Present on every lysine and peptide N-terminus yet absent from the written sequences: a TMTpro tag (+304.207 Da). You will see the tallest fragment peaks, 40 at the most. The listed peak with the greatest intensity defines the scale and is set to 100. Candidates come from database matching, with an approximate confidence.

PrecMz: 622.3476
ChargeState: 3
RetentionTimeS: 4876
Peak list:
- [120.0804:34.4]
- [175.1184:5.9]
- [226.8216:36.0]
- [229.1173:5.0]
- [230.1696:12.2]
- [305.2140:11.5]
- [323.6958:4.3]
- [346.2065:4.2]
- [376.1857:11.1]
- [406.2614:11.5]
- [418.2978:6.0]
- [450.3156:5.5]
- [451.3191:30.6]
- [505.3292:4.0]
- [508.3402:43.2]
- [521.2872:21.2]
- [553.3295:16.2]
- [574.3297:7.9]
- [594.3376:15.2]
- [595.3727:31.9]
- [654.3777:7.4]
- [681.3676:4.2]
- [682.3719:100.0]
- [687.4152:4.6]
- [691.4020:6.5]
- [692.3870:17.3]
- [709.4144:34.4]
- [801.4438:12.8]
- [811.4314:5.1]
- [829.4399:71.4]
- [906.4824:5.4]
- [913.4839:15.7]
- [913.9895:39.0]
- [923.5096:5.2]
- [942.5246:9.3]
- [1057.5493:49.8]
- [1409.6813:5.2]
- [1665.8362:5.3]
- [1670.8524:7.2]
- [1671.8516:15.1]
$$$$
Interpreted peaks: 451.3191 -> y1+ +K; 508.3402 -> y2+ +G; 595.3727 -> y3+ +S; 709.4144 -> y4+ +N; 923.5096 -> y6+ +DV; 406.2614 -> b1+ +T; 553.3295 -> b2+ +F; 682.3719 -> b3+ +E; 829.4399 -> b4+ +F; 942.5246 -> b5+ +L; 1057.5493 -> b6+ +D; 691.4020 -> y4-H2O+; 692.3870 -> y4-NH3+; 346.2065 -> y4-H2O++; 906.4824 -> y6-NH3+; 811.4314 -> b4-H2O+; 654.3777 -> a3+; 801.4438 -> a4+; 229.1173 -> int(LD); 376.1857 -> int(FLD); 120.0804 -> imm(F); 305.2140 -> cleaved tag
Top hit: TFEFLDVNSGK (0.99)
Formula: C73[13C]14H135N15[15N]4O25
Calculated mass: 1864.0228 Da
Backbone bonds with an ion: 10 of 10
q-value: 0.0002
From protein: Murein L,D-transpeptidase catalytic domain family protein (Bd2940, Q6MJ45)
Protein positions: 52-62
Species: Bdellovibrio bacteriovorus
Measured neutral mass: 1864.021 Da
Order taken from the database: none

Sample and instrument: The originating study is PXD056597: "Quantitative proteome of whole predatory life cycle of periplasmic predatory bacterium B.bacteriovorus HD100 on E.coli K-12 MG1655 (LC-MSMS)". Sample source (organism): Bdellovibrio bacteriovorus HD100. Recorded for this sample: strain: HD100 and K-12 MG1655; material: cell pellet; genotype: wild type; medium: Ca/HEPES buffer. Cleaved with trypsin. The measurements were made on Orbitrap Fusion Lumos.